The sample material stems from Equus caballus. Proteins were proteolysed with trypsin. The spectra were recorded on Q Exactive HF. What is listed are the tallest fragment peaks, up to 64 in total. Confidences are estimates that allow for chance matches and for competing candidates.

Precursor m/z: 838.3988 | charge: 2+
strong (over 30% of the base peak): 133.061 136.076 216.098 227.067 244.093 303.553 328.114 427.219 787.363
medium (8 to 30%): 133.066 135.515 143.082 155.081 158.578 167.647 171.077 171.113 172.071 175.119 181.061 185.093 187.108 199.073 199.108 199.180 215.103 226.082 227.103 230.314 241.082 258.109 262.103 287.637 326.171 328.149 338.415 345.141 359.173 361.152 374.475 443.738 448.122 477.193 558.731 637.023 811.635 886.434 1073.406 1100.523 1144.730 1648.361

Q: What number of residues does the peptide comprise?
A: 15 amino acid residues.

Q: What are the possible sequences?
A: TPEVTC[Carbamidomethyl]VVVDVSQEN (prob. 0.99)

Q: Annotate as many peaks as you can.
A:
133.061,y(1)
171.113,a(2)
199.108,b(2)
244.093,y(2)-18
262.103,y(2)
326.171,internal PEV
328.149,b(3)
345.141,internal SQE
359.173,internal C[Carbamidomethyl]VV
361.152,internal VTC[Carbamidomethyl]
427.219,b(4)
477.193,y(4)
787.363,b(7)
886.434,b(8)
1100.523,b(10)